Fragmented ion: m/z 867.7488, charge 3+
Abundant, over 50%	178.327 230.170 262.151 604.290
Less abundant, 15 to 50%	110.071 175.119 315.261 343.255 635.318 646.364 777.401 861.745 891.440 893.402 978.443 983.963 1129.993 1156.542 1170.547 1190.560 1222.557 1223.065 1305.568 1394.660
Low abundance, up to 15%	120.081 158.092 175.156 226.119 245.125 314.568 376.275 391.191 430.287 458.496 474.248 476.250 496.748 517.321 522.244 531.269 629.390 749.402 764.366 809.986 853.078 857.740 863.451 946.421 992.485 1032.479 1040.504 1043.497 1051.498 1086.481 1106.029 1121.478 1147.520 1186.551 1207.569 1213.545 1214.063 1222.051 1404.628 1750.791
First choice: [TMT6plex]-LSSEMNTSTVN[Deamidated]SAREELMESR
Confidence: near certain, 99%
Molecular formula: C101[13C]4H178N29[15N]O42S2; Calculated mass: 2600.2261 Da; Mass error: -0.6 ppm; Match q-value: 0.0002; Residues the ladder does not order: S8-N11, S12-R14
Peak labels: 175.119 is y_1; 262.151 is y_2; 391.191 is y_3; 635.318 is y_5; 764.366 is y_6; 893.402 is y_7; 1207.569 is y_10; 604.290 is y_10++; 978.443 is y_17++; 1086.481 is y_19++; 1129.993 is y_20++; 343.255 is b_1; 430.287 is b_2; 517.321 is b_3; 646.364 is b_4; 777.401 is b_5; 891.440 is b_6; 992.485 is b_7; 1394.660 is b_11; 983.963 is b_16++; 1040.504 is b_17++; 1106.029 is b_18++; 1170.547 is b_19++; 1214.063 is b_20++; 158.092 is y_1-NH3; 245.125 is y_2-NH3; 1032.479 is y_8-NH3; 1190.560 is y_10-NH3; 1305.568 is y_11-NH3; 1404.628 is y_12-NH3; 1121.478 is y_20-NH3++; 315.261 is a_1; 749.402 is a_5; 863.451 is a_6; 861.745 is parent-H2O+++; 230.170 is intact tag

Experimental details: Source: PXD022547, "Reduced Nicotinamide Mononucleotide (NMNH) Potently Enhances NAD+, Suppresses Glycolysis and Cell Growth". The biological material was derived from Homo sapiens. Recorded for this sample: material: cultured cells. The enzyme used for digestion was trypsin. How were the spectra acquired? On Orbitrap Fusion Lumos, using HCD.